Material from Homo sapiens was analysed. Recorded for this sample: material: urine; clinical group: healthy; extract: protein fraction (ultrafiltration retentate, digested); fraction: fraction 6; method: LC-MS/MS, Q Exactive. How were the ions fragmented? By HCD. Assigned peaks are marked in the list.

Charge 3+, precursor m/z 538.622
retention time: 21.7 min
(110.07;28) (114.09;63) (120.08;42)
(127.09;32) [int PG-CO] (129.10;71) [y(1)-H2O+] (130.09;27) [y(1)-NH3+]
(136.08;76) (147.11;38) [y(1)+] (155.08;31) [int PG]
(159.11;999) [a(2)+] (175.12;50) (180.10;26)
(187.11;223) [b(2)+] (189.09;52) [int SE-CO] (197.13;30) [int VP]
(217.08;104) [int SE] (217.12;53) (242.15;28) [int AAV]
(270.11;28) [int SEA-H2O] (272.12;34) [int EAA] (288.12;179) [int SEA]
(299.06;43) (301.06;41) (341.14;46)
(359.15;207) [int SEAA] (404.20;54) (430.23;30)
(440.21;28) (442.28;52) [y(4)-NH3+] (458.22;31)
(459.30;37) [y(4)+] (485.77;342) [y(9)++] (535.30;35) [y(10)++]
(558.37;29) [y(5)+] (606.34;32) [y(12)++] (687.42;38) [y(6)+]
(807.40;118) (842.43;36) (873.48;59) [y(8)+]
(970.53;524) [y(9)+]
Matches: {"SVSEAAVPGEEVGRVK": 0.99}
Molecular formula: C68H116N20O25
Theoretical neutral mass: 1612.8420 Da
Bonds covered: 9 of 15
Taxon: Homo sapiens
Neutral mass: 1612.844 Da